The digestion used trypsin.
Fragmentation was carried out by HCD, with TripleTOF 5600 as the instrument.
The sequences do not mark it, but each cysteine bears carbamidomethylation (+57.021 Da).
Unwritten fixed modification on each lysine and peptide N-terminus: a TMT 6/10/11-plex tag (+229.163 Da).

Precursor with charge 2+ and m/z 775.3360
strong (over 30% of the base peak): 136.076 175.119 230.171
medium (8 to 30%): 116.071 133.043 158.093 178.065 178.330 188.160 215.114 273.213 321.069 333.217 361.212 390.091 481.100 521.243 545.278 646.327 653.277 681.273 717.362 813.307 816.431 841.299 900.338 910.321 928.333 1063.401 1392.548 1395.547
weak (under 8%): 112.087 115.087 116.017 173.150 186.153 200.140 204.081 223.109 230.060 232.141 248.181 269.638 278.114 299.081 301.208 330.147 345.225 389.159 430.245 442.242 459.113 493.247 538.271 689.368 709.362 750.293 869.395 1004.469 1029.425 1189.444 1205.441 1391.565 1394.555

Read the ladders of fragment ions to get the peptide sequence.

With m/z 775.3360 and charge 2+, the precursor has a neutral mass of 1548.657 Da.

The y series goes from the C-terminus, and its starting value is water plus a proton (19.018):
y1 175.119: +156.101 = R
y2 232.141: +57.022 = G
y3 345.225: +113.084 = L/I
y(n) 709.362: +364.137 = a gap of unknown composition
y(n) 869.395: +160.033 = C(+57.02)
y(n) 1029.425: +160.030 = C(+57.02)
y(n) 1189.444: +160.019 = C(+57.02)
Remainder from the last y ion to MH+: 360.22 = M with the terminal +229.16

Beginning at a proton (1.007), read the b ions from the N-terminus:
b1 361.212: +360.205 = M with the terminal +229.16
b2 521.243: +160.031 = C(+57.02)
b3 681.273: +160.030 = C(+57.02)
b4 841.299: +160.026 = C(+57.02)
b5 928.333: +87.034 = S
b7 1205.441: +277.108 = a gap that could be N + Y
MH+ - H2O - last b ion: 326.21 = a gap of unknown composition

Together the steps give MCCCS[277.108 Da]LGR, with each open stretch written as its mass. I and L are not distinguished.

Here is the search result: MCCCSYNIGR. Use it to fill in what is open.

YN accounts for the 277.108 gap (calc. 277.106).
The whole peptide comes to 1548.651 Da, against 1548.657 measured.

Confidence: near certain, 99%
What each peak is:
230.171 → whole tag
136.076 → imm Y
175.119 → y_1
133.043 → imm C(cam)
158.093 → y_1-NH3
928.333 → b_5
361.212 → b_1
521.243 → b_2
813.307 → a_4
900.338 → a_5
653.277 → a_3
841.299 → b_4
333.217 → a_1
681.273 → b_3
215.114 → y_2-NH3
910.321 → b_5-H2O
481.100 → CCC internal
1205.441 → b_7
232.141 → y_2
493.247 → a_2
112.087 → imm R-NH3
442.242 → y_4-NH3
1189.444 → y_9
345.225 → y_3
1029.425 → y_8
869.395 → y_7
709.362 → y_6
Apparently also in the isolation window: AEDTAVYYCAR, charge 2, m/z 774.37; its peaks: b_3 545.278, b_4 646.327, b_5 717.362, b_6 816.431